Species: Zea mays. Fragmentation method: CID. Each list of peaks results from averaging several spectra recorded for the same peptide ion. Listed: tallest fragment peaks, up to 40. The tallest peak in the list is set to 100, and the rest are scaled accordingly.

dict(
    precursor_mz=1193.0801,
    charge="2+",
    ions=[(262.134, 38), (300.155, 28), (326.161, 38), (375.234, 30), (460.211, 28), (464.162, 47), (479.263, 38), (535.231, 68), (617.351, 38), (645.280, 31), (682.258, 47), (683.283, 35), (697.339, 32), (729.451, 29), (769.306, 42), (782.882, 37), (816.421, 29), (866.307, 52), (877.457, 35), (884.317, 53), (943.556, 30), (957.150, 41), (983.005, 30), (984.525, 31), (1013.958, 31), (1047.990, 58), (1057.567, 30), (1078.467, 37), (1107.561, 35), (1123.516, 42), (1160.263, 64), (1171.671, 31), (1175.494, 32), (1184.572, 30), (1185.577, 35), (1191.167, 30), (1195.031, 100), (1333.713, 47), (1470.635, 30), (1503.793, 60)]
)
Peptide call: YEEIM[Oxidation]SDPAYLDNVLLEGAVK
Confidence in the match: 90%
Not ruled out: none
PTMs: oxidation on M5; Elemental formula: C106H165N23O37S; Monoisotopic mass: 2384.1457 Da; Explained intensity: 27%; Bond coverage: 7 of 20
What each peak is:
300.155,internal LEG
535.231,b4
682.258,b5
729.451,y7
769.306,b6
866.307,b7-H2O
884.317,b7
1057.567,y10
1184.572,precursor-NH3++
1333.713,y12